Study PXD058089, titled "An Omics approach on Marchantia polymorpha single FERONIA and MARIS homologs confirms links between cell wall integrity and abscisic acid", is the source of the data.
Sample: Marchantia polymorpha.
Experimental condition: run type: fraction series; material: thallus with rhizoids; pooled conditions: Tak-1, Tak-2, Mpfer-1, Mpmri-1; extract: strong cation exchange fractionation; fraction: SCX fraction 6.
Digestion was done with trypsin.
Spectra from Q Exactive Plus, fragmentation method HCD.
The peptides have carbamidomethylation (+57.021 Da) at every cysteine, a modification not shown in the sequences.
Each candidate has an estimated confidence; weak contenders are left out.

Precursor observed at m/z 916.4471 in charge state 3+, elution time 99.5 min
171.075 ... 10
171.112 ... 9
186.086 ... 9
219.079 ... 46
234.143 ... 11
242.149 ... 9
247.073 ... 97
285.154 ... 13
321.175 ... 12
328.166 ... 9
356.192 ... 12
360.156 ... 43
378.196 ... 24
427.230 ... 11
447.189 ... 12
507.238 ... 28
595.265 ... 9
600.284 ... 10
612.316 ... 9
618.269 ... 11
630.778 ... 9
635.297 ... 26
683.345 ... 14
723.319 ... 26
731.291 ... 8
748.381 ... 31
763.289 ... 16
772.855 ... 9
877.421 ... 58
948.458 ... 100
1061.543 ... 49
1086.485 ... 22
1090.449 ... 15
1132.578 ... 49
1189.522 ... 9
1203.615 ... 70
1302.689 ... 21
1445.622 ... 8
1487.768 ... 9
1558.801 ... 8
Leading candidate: DMISDSNPMVVANAVAALAEIQEGSSK 0.99
Elemental formula: C114H191N31O43S2; Error: +1.5 ppm; Explained intensity: 87%; Bonds covered: 19 of 26; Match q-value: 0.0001; Organism: Marchantia polymorpha; Residues the ladder does not order: D1-M2, D5-N7, P8-V10, N13-A14, S26-K27
Assignments: {"y9": 948.46, "b2": 247.07, "y12": 1203.62, "y8": 877.42, "y10": 1061.54, "y11": 1132.58, "a2": 219.08, "b3": 360.16, "y7": 748.38, "y5": 507.24, "y6": 635.30, "y4": 378.20, "y13": 1302.69, "b7": 763.29, "b10": 1090.45, "int VAN": 285.15, "int VANA": 356.19, "b4": 447.19, "y3": 321.18, "y6-NH3": 618.27, "y2": 234.14, "y15": 1487.77, "int AN": 186.09, "int PMV": 328.17, "int IQ": 242.15, "int PMVVAN": 612.32, "b11": 1189.52, "int VA": 171.11, "b14": 1445.62, "y16": 1558.80}